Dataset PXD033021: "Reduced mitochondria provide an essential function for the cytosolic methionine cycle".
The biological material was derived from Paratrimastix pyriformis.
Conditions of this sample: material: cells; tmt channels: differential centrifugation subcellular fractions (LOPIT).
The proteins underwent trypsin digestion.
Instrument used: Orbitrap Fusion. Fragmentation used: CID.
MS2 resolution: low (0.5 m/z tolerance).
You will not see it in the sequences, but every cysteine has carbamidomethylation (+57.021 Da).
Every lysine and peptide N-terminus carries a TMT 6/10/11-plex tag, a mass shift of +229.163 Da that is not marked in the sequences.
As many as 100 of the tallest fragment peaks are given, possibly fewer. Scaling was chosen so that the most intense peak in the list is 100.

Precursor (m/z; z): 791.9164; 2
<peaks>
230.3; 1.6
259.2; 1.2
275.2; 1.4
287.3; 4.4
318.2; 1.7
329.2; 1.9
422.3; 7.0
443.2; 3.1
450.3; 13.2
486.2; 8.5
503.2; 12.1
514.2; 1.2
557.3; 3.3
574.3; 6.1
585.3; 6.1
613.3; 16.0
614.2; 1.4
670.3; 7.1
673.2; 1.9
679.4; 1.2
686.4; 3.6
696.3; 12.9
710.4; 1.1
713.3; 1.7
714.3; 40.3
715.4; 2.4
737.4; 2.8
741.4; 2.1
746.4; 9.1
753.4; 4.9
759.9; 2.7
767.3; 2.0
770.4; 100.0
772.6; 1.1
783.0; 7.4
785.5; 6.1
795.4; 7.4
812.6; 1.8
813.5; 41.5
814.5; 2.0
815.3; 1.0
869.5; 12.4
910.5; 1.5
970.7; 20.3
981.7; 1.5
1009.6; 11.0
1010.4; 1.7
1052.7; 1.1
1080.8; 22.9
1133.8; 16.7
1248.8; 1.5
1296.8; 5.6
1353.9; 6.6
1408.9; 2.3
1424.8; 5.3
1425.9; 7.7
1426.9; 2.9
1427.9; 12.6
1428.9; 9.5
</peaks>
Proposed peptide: GYYTVPVAPACR
Reliability: 0.99
Mods: only the fixed ones; Chemical formula: C69[13C]4H112N17[15N]O19S; Precursor error: +0.4 ppm; Bonds covered: 9 of 11; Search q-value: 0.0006; Protein's organism: Paratrimastix pyriformis; Observed mass: 1581.818 Da; Order not shown by the fragments: P9-C11
Interpreted peaks: {"503.2": "y4", "574.3": "y5", "770.4": "y7", "869.5": "y8", "970.7": "y9", "287.3": "b1", "450.3": "b2", "613.3": "b3", "714.3": "b4", "813.5": "b5", "910.5": "b6", "1009.6": "b7", "1080.8": "b8", "1408.9": "b11", "486.2": "y4-17", "557.3": "y5-17", "753.4": "y7-17", "696.3": "b4-18", "795.4": "b5-18", "259.2": "a1", "422.3": "a2", "585.3": "a3", "686.4": "a4", "785.5": "a5", "783.0": "prec-18^2+", "614.2": "b3 M+1", "715.4": "b4 M+1", "814.5": "b5 M+1", "1010.4": "b7 M+1"}